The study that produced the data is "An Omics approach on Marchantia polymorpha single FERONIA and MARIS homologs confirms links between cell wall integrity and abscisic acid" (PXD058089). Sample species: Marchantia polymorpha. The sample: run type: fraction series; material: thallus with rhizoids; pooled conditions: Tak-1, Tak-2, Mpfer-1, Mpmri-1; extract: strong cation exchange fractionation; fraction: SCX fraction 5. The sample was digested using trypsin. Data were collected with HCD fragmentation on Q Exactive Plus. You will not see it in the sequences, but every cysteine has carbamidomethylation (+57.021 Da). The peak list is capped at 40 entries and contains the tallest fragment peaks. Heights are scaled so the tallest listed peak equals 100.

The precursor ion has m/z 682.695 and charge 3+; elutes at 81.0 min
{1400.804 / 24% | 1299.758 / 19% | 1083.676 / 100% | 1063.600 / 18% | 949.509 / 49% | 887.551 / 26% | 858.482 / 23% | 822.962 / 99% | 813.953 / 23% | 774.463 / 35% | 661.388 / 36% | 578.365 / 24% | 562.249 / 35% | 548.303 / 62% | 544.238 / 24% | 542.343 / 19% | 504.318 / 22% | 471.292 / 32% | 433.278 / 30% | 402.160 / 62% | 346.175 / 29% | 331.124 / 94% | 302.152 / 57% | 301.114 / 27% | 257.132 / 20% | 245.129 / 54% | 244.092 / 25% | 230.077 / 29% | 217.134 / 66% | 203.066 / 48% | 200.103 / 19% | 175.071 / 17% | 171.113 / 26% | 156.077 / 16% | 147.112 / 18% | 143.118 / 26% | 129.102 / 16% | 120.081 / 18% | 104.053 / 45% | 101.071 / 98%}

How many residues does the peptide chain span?
19 residues.

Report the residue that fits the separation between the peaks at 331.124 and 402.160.
The step is 71.036; alanine (A) has residue mass 71.037 and matches it.

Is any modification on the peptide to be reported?
Yes. Modification entry: deamidation on N15.

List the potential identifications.
SDQAPFTSEPVLLLN(+0.98)GTKK (99%)

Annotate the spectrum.
101.071,imm. Q
120.081,imm. F
129.102,y1-H2O
147.112,y1
175.071,a2
200.103,internal QA
203.066,b2
217.134,internal PF-CO
244.092,internal DQ
245.129,internal PF
331.124,b3
346.175,internal PFT
402.160,b4
433.278,y4
542.343,y10^2
548.303,y5
562.249,internal PFTSE
661.388,y6
813.953,y15-H2O^2
822.962,y15^2
858.482,y16^2
887.551,y8
1083.676,y10
1299.758,y12
1400.804,y13